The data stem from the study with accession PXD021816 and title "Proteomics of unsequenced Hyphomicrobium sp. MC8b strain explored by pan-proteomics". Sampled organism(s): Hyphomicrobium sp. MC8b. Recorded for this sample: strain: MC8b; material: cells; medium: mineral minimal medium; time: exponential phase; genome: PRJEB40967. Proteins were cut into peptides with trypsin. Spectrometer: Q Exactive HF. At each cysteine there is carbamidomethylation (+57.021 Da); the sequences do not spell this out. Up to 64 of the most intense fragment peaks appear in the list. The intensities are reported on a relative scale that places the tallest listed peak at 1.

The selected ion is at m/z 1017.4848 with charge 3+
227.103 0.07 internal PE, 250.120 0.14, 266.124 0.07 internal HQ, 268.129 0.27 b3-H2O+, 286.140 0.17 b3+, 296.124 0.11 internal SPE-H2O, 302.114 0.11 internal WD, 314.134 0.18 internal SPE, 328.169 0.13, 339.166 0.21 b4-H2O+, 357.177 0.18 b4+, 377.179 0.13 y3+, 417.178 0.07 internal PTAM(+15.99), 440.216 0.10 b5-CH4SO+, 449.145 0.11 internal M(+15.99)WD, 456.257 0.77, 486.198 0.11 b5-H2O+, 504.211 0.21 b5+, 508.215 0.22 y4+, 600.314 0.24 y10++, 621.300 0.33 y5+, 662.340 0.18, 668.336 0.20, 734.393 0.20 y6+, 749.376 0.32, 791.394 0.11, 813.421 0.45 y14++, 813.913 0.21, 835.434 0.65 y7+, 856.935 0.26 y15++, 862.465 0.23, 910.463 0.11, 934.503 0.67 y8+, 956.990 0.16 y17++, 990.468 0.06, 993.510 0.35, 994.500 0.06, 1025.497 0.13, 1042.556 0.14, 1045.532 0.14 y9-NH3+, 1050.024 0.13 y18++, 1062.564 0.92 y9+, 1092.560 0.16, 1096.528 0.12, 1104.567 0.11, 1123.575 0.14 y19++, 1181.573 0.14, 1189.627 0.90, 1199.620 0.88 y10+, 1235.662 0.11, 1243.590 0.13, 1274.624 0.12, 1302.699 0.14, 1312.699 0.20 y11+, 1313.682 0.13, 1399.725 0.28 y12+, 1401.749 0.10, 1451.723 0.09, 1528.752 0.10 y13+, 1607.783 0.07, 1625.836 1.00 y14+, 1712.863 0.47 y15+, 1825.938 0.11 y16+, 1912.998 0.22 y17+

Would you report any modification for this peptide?
Yes. Present: oxidation on M5.

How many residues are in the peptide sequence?
26 amino acid residues.

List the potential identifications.
SPTAM(+15.99)WDFWSLSPESLHQVTILMSDR
Estimated confidence: almost certain

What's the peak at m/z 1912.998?
The peak at m/z 1912.998 is y17+: the last 17 residues (SLSPESLHQVTILMSDR), charge 1+.

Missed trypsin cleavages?
There are none.

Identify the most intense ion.
At m/z 1625.836: y14+, corresponding to the last 14 residues (PESLHQVTILMSDR), charge 1+.

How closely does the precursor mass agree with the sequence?
The error is +0.4 ppm relative to the theoretical m/z of 1017.4844.